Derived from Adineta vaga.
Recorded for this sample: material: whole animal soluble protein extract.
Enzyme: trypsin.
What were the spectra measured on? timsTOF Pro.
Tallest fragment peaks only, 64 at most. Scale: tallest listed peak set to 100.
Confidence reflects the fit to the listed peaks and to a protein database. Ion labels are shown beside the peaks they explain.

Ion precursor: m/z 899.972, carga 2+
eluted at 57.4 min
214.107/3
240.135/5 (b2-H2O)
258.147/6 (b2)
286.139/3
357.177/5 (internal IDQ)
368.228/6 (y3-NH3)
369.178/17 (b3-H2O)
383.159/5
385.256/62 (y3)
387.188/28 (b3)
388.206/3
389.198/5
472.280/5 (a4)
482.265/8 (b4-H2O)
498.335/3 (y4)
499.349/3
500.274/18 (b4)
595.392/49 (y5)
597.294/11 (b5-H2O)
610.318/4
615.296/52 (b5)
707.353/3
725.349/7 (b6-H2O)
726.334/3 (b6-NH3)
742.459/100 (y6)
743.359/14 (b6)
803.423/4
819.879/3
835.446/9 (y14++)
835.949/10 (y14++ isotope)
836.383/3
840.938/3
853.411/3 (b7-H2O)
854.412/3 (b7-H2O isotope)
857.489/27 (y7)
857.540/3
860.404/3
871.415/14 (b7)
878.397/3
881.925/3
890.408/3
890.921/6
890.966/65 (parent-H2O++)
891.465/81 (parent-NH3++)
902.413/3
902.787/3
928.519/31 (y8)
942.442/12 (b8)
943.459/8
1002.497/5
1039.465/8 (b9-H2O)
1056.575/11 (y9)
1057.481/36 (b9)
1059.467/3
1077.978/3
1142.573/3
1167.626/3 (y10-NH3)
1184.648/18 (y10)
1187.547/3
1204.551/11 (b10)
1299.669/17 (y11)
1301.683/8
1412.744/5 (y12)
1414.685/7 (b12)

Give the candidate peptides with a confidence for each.
EKEIDQQADFPIPIR (firm)